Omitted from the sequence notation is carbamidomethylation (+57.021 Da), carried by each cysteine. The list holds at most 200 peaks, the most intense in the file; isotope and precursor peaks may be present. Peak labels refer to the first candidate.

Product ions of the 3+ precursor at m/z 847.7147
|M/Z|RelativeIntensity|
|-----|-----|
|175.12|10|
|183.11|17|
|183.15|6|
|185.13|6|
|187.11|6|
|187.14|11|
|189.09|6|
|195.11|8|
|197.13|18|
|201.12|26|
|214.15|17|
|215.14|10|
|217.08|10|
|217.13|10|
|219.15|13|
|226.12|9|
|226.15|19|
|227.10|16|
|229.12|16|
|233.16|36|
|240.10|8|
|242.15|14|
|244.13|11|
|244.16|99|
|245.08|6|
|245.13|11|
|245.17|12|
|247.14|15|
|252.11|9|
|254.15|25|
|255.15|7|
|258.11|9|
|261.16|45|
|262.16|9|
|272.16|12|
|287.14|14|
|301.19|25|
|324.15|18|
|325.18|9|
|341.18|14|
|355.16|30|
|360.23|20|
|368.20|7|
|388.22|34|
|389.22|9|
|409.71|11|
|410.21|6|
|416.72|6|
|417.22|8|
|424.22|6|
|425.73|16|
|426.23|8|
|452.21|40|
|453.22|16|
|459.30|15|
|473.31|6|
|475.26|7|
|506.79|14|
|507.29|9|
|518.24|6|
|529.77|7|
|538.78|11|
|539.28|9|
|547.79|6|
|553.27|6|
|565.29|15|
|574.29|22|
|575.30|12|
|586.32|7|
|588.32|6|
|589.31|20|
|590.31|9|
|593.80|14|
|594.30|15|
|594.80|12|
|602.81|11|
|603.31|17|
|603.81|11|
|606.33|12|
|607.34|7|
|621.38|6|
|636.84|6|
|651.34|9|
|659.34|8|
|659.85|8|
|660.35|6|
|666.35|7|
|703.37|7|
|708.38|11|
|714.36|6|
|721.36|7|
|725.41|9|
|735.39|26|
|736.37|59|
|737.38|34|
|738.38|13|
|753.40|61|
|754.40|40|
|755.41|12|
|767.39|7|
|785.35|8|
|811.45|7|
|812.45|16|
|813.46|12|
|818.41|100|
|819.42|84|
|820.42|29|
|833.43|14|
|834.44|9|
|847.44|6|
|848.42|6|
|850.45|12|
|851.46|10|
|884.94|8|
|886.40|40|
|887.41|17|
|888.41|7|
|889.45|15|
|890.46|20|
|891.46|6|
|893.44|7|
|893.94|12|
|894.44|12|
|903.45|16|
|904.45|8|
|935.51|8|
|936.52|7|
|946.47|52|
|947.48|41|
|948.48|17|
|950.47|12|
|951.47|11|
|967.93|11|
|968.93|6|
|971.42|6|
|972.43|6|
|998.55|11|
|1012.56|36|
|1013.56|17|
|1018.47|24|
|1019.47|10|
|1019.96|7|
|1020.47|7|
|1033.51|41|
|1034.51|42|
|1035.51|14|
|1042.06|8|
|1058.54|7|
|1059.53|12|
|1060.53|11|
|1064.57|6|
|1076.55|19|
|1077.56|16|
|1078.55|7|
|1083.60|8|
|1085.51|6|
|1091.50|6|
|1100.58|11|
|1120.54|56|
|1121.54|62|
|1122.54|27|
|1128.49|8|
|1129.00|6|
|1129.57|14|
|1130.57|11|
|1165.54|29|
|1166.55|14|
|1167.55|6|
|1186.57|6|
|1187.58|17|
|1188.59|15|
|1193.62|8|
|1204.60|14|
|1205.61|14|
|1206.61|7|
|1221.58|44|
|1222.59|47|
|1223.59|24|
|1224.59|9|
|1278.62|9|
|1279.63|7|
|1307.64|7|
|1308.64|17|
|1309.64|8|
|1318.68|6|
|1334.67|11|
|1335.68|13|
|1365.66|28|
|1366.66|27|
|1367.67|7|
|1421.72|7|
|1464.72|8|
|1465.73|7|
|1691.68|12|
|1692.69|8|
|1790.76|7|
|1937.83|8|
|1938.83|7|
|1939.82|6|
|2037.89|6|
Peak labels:
* 175.12 = y1 +R
* 459.30 = y4 +VGK
* 703.37 = y6 +ED
* 903.45 = y8 +AE
* 1018.47 = y9 +D
* 1165.54 = y10 +F
* 1278.62 = y11 +L
* 1365.66 = y12 +S
* 1464.72 = y13 +V
* 287.14 = b2 +[+42.0106]-MI
* 904.45 = y8 isotope
* 1019.47 = y9 isotope
* 1020.47 = y9 2nd isotope
* 1166.55 = y10 isotope
* 1167.55 = y10 2nd isotope
* 1279.63 = y11 isotope
* 1366.66 = y12 isotope
* 1367.67 = y12 2nd isotope
* 1465.73 = y13 isotope
Sequence: [+42.0106]-MITDTNDEDVSLFDAEEDVGKR, probability 90%
Precursor mass error: -0.1 ppm
Matched intensity: 8%
Taxon: Sparus aurata
Observed mass: 2540.122 Da
Order taken from the database: M1-I2, T3-D9, A15-E16, E17-D18, V19-K21
Likely interfering peptide: QLLHNFPPEQLTSSGAPFWSGPK, charge 3, m/z 846.76; its peaks: b2 242.15, y2 244.16, y3 301.19, y4 388.22, y5 574.29, b5 606.33, y6 721.36, b6 753.40, y7 818.41, b7 850.45, y8 889.45, y9 946.47, y10 1033.51, b9 1076.55, y11 1120.54, y12 1221.58, y13 1334.67

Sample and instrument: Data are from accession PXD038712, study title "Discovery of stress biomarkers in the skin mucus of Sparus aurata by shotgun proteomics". Sample source (organism): Sparus aurata. The peptides come from proteins digested with trypsin. Measured on Q Exactive.